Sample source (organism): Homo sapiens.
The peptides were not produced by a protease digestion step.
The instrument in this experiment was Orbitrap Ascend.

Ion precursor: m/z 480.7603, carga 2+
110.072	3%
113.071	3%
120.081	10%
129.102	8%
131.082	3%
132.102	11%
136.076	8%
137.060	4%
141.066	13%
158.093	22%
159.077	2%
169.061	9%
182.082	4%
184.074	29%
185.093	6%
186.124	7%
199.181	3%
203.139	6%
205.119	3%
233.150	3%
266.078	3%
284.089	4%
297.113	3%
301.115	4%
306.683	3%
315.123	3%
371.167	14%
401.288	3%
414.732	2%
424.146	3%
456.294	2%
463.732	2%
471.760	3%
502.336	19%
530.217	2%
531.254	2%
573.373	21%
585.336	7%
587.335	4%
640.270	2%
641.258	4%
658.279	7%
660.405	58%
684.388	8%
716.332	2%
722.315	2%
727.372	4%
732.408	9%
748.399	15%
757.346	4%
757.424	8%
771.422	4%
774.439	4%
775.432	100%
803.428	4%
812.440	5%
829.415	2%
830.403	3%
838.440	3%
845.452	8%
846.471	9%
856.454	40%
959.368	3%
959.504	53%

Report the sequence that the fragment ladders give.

Since the precursor at m/z 480.7603 has charge 2+, its neutral mass is 959.506 Da.

y fragments, read from the C-terminus, starting with one water and one proton (19.018):
y1 132.102: +113.084 = L/I
y3 401.288: +269.186 = possibly L/I + R
y4 502.336: +101.048 = T
y5 573.373: +71.037 = A
y6 660.405: +87.032 = S
y7 775.432: +115.027 = D
y8 846.471: +71.039 = A
Subtract the last y ion from the whole peptide (MH+): 114.04 = N

b ladder (N-terminus first), start = proton (1.007):
b? 301.115: +300.108 = possibly H + Y, or N + W
b? 716.332: +415.217 = residues left unassigned
b? 829.415: +113.083 = L/I
Whole peptide (MH+, less water) minus the last b ion: 113.09 = L/I

Joining the ladders at b 716.332 and y 401.288: 156.10 = R

NADSATRLL matches; calculated mass 959.504 Da. The mass differences alone cannot distinguish L from I.

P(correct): 99%
Interpreted peaks:
132.102  y1
401.288  y3
502.336  y4
573.373  y5
660.405  y6
775.432  y7
846.471  y8
301.115  b3
716.332  b7
829.415  b8
757.424  y7-H2O
414.732  y8-H2O++
169.061  b2-NH3
284.089  b3-NH3
158.093  a2
471.760  parent-H2O++
131.082  SA-CO internal
141.066  SA-H2O internal
159.077  SA internal